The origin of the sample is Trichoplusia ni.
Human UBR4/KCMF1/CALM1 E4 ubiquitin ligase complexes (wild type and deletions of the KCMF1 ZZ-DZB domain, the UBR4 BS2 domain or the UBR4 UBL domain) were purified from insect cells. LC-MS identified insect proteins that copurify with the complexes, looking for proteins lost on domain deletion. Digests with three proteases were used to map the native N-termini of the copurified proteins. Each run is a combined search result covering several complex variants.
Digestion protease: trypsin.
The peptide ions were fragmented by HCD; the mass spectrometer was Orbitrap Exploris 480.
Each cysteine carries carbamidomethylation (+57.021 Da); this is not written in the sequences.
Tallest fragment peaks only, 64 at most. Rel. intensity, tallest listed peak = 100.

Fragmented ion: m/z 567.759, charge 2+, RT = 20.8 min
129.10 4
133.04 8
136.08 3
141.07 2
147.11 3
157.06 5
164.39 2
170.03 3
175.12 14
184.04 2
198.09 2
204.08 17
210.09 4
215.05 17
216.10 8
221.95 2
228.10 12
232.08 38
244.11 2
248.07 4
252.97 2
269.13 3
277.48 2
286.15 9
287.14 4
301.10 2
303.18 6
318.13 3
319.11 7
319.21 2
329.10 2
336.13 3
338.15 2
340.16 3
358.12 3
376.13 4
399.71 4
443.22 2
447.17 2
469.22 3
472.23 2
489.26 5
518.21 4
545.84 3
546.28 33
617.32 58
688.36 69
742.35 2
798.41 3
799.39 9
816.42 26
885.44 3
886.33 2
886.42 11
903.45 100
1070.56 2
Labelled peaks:
175.12: y_1+
303.18: y_2+
489.26: y_3+
546.28: y_4+
617.32: y_5+
688.36: y_6+
816.42: y_7+
903.45: y_8+
232.08: b_2+
319.11: b_3+
447.17: b_4+
518.21: b_5+
286.15: y_2-NH3+
472.23: y_3-NH3+
799.39: y_7-NH3+
885.44: y_8-H2O+
886.42: y_8-NH3+
443.22: y_8-H2O++
301.10: b_3-H2O+
204.08: a_2+
198.09: int SQ-H2O
216.10: int SQ
244.11: int GW
248.07: int CS
269.13: int SQA-H2O
287.14: int SQA
358.12: int CSQ-H2O
376.13: int CSQ
133.04: Imm-C(cam)
Peptide: ACSQAAGWQR [very strong]
Cleavages seen: 8 of 9; Protein: RNA helicase (LOC113501367, A0A7E5WDN9); Protein positions: 395-404; Protein's organism: Trichoplusia ni